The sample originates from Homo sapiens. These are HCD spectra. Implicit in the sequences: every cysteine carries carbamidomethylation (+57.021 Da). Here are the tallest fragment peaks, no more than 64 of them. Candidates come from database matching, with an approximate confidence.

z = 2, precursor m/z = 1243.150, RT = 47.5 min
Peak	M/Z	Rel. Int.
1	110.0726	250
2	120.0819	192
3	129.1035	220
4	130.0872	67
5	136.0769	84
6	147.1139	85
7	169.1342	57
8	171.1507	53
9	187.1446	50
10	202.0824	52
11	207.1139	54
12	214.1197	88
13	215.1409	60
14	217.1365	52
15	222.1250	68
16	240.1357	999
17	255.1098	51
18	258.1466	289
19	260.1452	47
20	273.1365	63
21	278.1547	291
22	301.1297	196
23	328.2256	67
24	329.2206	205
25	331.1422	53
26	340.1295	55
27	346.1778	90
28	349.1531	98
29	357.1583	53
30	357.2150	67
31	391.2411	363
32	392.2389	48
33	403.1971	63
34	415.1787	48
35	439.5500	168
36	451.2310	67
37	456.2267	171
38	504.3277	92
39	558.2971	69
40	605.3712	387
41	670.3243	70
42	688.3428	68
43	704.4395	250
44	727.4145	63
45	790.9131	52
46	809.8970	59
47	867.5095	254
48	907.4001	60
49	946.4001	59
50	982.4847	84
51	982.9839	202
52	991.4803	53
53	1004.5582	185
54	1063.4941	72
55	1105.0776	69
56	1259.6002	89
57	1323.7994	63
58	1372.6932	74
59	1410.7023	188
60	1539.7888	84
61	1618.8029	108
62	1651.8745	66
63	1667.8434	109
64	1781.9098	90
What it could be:
- ASVVNSFIEKENYHYVTILMK: near certain, 99%
PTMs: none | Explained intensity: 75% | Bonds covered: 13 of 20 | Precursor neutral mass: 2484.285 Da | Order not fixed by the main ion series: A1-V3, N5-S6, F7-I8, E9-K10, E11-Y13
What each peak is:
240.1357	b3-H2O
605.3712	y5
391.2411	y3
278.1547	y2
258.1466	b3
867.5095	y7
704.4395	y6
110.0726	imm. H
129.1035	y1-H2O
329.2206	a4
982.9839	b17-NH3 2+
301.1297	int. YH
120.0819	imm. F
1410.7023	y11
1004.5582	y8
1667.8434	y13
1618.8029	b14
349.1531	int. NSF
504.3277	y4
214.1197	int. VN
147.1139	y1
136.0769	imm. Y
982.4847	b17-H2O 2+
558.2971	b6
688.3428	b7-NH3
130.0872	y1-NH3
357.2150	b4
328.2256	int. TIL
273.1365	int. YH-CO
215.1409	int. TI
809.8970	b14 2+
991.4803	b17 2+
331.1422	int. NSF-H2O
202.0824	int. NS
187.1446	int. TI-CO
260.1452	y2-H2O